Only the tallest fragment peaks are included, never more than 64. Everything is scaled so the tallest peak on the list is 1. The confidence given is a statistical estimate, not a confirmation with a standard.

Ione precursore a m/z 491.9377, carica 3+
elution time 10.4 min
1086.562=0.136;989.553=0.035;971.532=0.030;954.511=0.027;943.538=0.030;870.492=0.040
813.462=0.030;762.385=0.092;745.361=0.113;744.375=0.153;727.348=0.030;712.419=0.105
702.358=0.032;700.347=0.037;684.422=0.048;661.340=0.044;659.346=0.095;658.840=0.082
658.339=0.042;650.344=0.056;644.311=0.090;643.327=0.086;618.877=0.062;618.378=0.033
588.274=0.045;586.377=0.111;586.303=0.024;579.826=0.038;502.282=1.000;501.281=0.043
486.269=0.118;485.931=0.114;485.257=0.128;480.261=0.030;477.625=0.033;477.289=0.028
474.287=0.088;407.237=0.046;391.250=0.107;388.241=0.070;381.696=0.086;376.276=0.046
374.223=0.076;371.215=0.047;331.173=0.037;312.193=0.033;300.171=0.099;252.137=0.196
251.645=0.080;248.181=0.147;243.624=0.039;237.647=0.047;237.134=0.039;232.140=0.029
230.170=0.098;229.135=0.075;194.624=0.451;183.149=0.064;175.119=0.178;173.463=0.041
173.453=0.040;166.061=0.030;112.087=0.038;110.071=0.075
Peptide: (tmt)-SGQPLTGTN(deam)GRR
Estimated probability: 0.99
Elemental formula: C57[13C]4H105N20[15N]O21
Share of listed intensity explained: 69%
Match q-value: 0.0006
From protein: Myotubularin-related protein 9 (MTMR9, Q96QG7)
Residues: 202-213
Organism: Homo sapiens
Residues whose order the peaks leave open: S1-G2, P4-L5, G10-R11
Peak labels: 175.119 = y1, 388.241 = y3, 194.624 = y3^2, 252.137 = y4^2, 661.340 = y6, 331.173 = y6^2, 762.385 = y7, 381.696 = y7^2, 374.223 = b2, 502.282 = b3, 712.419 = b5, 813.462 = b6, 870.492 = b7, 971.532 = b8, 1086.562 = b9, 650.344 = b11^2, 371.215 = y3-NH3, 243.624 = y4-NH3^2, 586.303 = y5-H2O, 643.327 = y6-H2O, 644.311 = y6-NH3, 744.375 = y7-H2O, 745.361 = y7-NH3, 485.257 = b3-NH3, 954.511 = b8-NH3, 474.287 = a3, 684.422 = a5, 943.538 = a8, 485.931 = parent-H2O^3, 312.193 = internal PLT, 112.087 = imm R-NH3, 230.170 = tag ion, 486.269 = parent-H2O^3 13C

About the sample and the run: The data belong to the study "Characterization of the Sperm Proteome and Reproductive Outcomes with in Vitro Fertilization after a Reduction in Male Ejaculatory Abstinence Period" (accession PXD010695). The analysed material came from Homo sapiens. The study asks why semen from a short ejaculatory abstinence gives better sperm quality and IVF outcomes. Normal men gave a semen sample after 3–7 days of abstinence and a second one after 1–3 hours, and sperm proteomes and protein lysine modifications were compared between the two abstinence periods. Recorded for this sample: material: sperm from semen; clinical group: normal. Proteins were cut into peptides with trypsin. MS2 spectra: HCD, acquired on Orbitrap Fusion.